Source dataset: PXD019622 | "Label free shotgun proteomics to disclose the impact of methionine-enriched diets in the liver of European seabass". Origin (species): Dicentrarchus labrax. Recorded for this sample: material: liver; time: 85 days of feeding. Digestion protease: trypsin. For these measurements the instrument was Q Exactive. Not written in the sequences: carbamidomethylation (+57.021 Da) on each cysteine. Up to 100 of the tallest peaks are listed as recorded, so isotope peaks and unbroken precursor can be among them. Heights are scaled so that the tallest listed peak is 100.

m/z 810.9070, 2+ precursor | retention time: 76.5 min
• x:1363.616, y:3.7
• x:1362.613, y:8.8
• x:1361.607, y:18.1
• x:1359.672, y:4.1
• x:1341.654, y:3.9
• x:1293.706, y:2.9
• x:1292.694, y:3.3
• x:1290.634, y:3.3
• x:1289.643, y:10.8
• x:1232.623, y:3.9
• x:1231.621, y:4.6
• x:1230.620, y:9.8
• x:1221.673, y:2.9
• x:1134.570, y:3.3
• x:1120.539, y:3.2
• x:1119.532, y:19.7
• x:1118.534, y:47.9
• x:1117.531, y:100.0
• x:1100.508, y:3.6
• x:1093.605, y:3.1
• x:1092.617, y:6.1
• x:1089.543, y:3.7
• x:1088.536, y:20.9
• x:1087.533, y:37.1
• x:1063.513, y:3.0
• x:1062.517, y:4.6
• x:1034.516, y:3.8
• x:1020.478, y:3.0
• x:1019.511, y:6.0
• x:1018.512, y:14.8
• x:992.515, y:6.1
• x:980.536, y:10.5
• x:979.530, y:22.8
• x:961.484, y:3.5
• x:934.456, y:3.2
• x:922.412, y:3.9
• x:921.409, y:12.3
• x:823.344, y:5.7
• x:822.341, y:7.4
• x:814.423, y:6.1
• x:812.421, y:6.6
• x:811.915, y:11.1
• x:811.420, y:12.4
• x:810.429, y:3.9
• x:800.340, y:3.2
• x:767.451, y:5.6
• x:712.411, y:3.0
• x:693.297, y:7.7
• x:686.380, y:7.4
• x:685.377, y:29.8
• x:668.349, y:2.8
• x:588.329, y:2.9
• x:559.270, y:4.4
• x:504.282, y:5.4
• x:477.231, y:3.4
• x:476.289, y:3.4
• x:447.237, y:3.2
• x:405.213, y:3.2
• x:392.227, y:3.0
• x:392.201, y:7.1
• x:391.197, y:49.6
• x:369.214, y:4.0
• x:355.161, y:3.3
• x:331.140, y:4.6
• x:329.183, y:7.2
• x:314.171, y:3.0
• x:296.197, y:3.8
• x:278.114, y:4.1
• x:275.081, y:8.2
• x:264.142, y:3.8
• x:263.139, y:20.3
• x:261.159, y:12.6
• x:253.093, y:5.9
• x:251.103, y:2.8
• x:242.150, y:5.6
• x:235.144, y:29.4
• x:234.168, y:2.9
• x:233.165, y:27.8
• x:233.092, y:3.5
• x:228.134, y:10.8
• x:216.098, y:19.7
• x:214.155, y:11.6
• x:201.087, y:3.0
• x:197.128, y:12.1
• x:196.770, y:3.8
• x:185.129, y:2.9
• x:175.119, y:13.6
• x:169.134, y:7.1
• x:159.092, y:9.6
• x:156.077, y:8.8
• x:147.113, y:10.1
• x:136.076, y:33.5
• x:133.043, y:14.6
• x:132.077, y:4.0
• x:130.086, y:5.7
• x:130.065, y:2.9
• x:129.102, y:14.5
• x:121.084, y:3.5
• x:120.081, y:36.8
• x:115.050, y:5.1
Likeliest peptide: YVQLPVVEQETCR
Confidence: secure, 99%
Competing matches: none
Molecular formula: C70H113N19O23S
Precursor mass error: +1.1 ppm
Intensity explained: 42%
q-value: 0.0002
Observed mass: 1619.799 Da
Residues whose order the peaks leave open: Y1-V2, Q9-C12
Peaks accounted for:
m/z 175.119: y1
m/z 693.297: y5
m/z 822.341: y6
m/z 921.409: y7
m/z 1020.478: y8
m/z 1117.531: y9
m/z 559.270: y9++
m/z 1230.620: y10
m/z 263.139: b2
m/z 391.197: b3
m/z 504.282: b4
m/z 1100.508: y9-NH3
m/z 1341.654: y11-NH3
m/z 235.144: a2
m/z 476.289: a4
m/z 296.197: PVV internal
m/z 133.043: imm(C(cam))
m/z 136.076: imm(Y)
m/z 264.142: b2 13C
m/z 392.201: b3 13C
m/z 823.344: y6 13C
m/z 922.412: y7 13C
m/z 1118.534: y9 13C
m/z 1119.532: y9 13C2
m/z 1120.539: y9 13C3
m/z 1231.621: y10 13C
m/z 1232.623: y10 13C2